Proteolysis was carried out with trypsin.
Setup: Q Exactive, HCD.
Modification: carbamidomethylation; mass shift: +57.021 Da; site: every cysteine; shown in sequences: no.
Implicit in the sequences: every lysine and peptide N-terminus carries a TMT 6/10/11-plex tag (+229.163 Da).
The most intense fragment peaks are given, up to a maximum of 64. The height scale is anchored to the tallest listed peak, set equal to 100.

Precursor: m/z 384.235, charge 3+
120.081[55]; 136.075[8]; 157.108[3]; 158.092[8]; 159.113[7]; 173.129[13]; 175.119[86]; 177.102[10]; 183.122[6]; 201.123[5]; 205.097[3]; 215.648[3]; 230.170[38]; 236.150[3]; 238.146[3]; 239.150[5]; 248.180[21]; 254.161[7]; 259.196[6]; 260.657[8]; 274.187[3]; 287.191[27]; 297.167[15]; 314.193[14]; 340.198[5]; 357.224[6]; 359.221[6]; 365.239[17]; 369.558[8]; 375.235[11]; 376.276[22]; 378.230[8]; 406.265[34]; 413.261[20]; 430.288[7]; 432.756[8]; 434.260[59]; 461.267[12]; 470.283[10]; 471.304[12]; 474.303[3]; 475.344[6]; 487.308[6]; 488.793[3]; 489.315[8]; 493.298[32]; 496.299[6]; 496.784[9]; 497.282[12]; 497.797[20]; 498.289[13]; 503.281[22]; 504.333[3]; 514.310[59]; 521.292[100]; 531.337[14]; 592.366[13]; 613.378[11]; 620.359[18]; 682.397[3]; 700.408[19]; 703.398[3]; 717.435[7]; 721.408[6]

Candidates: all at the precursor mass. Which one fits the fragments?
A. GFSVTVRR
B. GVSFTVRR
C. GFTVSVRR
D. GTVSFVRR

Candidate A.

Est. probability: 99%
Interpreted peaks:
120.081	imm(F)
157.108	y1-H2O+
158.092	y1-NH3+
173.129	int(VT-CO)
175.119	y1+
201.123	int(VT)
215.648	y3++
230.170	intact tag
259.196	a1+
287.191	b1+
314.193	y2-NH3+
357.224	int(TVR)
359.221	y6++
378.230	parent-H2O+++
406.265	a2+
413.261	y3-NH3+
430.288	y3+
432.756	y7++
434.260	b2+
488.793	b7++
493.298	a3+
503.281	b3-H2O+
514.310	y4-NH3+
521.292	b3+
531.337	y4+
592.366	a4+
613.378	y5-NH3+
620.359	b4+
700.408	y6-NH3+
703.398	b5-H2O+
717.435	y6+
721.408	b5+